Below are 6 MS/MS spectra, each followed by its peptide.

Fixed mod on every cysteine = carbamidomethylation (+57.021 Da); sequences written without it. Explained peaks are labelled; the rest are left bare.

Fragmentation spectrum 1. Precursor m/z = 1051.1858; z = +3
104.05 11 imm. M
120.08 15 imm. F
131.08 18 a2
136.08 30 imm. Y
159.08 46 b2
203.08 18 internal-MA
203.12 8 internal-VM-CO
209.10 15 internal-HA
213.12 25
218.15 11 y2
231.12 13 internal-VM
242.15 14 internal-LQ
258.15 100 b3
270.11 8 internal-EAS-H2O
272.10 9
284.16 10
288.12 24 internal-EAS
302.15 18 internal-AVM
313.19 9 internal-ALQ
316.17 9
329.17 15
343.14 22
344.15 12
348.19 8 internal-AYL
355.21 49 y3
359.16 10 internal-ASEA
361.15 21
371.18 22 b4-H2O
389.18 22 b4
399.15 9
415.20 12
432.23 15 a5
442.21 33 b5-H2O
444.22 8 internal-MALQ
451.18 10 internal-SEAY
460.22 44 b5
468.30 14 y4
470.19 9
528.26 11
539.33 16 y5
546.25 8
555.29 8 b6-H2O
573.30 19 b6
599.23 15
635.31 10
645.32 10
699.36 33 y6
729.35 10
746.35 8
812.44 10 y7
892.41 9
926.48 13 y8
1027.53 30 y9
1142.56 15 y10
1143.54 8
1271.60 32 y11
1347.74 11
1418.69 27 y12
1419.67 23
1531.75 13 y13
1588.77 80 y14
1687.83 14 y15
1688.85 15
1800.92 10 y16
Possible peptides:
#1 SAVMALQEASEAYLVGLFEDTNLCAIHAK: 99%
Modified residues: only the fixed ones; Elemental formula: C138H219N35O45S2; Precursor mass error: -0.3 ppm; Taxon: Rattus norvegicus; Measured neutral mass: 3150.536 Da

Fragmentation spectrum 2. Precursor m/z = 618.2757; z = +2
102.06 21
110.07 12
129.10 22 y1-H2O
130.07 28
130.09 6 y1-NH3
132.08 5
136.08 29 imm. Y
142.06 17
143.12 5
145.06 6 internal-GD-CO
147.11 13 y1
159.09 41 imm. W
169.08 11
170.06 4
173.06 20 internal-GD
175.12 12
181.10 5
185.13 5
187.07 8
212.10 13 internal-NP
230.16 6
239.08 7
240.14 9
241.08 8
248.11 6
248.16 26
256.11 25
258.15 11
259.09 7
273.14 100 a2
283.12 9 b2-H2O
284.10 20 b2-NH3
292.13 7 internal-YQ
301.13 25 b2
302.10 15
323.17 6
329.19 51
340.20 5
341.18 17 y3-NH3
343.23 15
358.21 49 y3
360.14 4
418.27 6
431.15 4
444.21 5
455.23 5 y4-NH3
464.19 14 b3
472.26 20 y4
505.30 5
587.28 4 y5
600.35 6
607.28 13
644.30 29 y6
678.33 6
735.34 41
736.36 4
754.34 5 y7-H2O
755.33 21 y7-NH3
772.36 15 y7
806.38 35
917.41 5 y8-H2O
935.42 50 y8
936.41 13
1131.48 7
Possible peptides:
#1 NWYQGDNPNK: 99%
Modified residues: none; Elemental formula: C54H74N16O18; Precursor mass error: +0.1 ppm; Taxon: Rattus norvegicus; Measured neutral mass: 1234.537 Da

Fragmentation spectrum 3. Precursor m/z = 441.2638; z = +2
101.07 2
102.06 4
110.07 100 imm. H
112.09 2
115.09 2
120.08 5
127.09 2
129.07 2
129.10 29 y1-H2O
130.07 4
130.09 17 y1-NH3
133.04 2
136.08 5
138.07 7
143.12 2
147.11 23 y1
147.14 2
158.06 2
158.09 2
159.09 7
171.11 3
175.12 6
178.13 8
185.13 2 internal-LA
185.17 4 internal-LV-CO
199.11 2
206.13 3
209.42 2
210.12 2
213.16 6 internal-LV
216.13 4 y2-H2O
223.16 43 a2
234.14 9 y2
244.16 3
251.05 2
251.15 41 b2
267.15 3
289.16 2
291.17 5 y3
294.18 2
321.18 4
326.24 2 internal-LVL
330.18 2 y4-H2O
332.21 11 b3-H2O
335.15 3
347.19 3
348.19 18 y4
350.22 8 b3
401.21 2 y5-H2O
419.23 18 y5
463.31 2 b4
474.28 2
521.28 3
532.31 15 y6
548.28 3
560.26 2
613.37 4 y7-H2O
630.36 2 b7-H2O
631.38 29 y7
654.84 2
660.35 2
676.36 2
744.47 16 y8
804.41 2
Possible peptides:
#1 HLVLAGGSK: 99%
Modified residues: none; Elemental formula: C39H68N12O11; Precursor mass error: -0.0 ppm; Taxon: Rattus norvegicus; Measured neutral mass: 880.513 Da

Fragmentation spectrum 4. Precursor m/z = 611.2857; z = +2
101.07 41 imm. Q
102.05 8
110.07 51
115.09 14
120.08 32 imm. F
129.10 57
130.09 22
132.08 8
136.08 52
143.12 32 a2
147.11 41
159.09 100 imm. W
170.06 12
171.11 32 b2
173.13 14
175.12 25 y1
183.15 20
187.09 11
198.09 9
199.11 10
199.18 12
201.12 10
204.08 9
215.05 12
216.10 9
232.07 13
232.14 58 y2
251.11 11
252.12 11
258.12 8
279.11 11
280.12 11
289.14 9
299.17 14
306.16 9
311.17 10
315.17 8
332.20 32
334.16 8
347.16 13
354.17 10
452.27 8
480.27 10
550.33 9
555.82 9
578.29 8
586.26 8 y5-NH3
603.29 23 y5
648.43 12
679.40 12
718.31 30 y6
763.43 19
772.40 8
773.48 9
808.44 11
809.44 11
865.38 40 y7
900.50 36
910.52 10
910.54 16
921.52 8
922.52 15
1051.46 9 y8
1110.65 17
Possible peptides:
#1 VAWFDQQN[Deamidated]GR: 98%
Modified residues: deamidation on N8; Elemental formula: C54H76N16O17; Precursor mass error: -0.5 ppm; Taxon: Rattus norvegicus; Measured neutral mass: 1220.557 Da

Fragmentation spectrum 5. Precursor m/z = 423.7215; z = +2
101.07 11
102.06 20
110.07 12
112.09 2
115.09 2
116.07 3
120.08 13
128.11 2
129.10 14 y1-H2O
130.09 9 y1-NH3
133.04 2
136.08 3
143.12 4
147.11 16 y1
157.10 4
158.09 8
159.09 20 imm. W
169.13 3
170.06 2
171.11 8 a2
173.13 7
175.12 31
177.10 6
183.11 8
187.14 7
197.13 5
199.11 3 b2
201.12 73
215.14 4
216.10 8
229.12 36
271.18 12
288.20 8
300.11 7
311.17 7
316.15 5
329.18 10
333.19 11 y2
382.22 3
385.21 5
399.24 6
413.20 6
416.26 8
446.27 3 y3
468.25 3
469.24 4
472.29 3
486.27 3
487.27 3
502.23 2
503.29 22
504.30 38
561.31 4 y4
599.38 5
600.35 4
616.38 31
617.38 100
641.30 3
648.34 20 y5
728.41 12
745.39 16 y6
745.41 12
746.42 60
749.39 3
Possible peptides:
#1 TPSDLWK: 90%
Modified residues: none; Elemental formula: C39H59N9O12; Precursor mass error: +0.2 ppm; Taxon: Rattus norvegicus; Measured neutral mass: 845.428 Da

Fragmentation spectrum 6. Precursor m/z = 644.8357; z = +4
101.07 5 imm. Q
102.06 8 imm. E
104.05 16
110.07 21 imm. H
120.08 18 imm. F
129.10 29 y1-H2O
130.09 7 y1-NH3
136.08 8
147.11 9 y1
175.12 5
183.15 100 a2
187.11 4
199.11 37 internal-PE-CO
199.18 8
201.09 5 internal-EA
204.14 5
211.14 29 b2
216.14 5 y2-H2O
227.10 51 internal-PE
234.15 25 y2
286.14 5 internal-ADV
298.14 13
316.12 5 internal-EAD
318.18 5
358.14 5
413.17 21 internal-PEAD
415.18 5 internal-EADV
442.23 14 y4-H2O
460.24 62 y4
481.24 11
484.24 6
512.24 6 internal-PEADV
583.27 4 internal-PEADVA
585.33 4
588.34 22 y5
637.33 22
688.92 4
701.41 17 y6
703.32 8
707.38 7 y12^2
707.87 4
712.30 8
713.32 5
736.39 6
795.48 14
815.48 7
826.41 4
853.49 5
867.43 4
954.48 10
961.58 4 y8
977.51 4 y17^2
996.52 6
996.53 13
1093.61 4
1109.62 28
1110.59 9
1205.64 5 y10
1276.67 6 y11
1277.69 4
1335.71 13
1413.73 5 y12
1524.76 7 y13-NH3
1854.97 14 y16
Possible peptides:
#1 PLPEADVAEIQHAEDFLIKPESK: 98%
Modified residues: none; Elemental formula: C116H182N28O38; Precursor mass error: -1.3 ppm; Taxon: Rattus norvegicus; Measured neutral mass: 2575.314 Da

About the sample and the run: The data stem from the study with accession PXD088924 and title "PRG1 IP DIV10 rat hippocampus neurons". Sample: Rattus norvegicus. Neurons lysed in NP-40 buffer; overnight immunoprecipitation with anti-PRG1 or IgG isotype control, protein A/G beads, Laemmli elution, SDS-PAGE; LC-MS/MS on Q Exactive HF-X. The protein sample was treated with trypsin for digestion. MS instrument: Q Exactive HF-X. Note that fragments of known charge are reported as if singly charged.